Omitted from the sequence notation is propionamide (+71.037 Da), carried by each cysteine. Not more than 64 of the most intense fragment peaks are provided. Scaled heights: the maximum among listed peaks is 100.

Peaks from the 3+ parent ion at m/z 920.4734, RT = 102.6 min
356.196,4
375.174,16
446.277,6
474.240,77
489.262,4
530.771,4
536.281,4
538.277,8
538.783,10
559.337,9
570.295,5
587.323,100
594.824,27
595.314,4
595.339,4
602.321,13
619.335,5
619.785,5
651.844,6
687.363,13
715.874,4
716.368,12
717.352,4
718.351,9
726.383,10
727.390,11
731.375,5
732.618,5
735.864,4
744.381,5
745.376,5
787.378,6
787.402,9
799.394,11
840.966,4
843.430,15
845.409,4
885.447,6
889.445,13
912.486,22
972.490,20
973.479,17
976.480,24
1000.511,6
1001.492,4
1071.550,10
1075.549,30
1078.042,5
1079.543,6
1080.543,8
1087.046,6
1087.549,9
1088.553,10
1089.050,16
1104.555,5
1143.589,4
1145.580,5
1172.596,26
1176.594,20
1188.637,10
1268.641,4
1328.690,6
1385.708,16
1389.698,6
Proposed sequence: NIM(ox)VIPDLYLNAGGVTVSYFEWLK isolated at M+1 45% or NIM(ox)VIPDLYLN(deam)AGGVTVSYFEWLK 40% or something else 15%
The 1 Da shift has two readings: isotope or deamidation.
Source protein: Glutamate dehydrogenase 1, mitochondrial (GLUD1, P00367) | Residues: 421-444
Interpreted peaks for the leading candidate: internal LNAG 356.196 | b3 375.174 | y3 446.277 | b4 474.240 | y8^2+ 536.281 | b5-NH3 570.295 | b5 587.323 | internal PDLYL 602.321 | b7 799.394 | y6 885.447 | b8 912.486 | y7 972.490 | y8 1071.550 | b9 1075.549 | y19-NH3^2+ 1078.042 | y9 1172.596 | b10 1188.637 | y11 1328.690 | y12 1385.708

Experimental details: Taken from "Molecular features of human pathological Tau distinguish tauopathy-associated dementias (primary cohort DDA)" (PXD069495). Source species: Homo sapiens. Experimental condition: material: cerebral cortex; clinical group: chronic traumatic encephalopathy; extract: sarkosyl-insoluble fraction. Protease: trypsin. Data acquired on timsTOF Pro.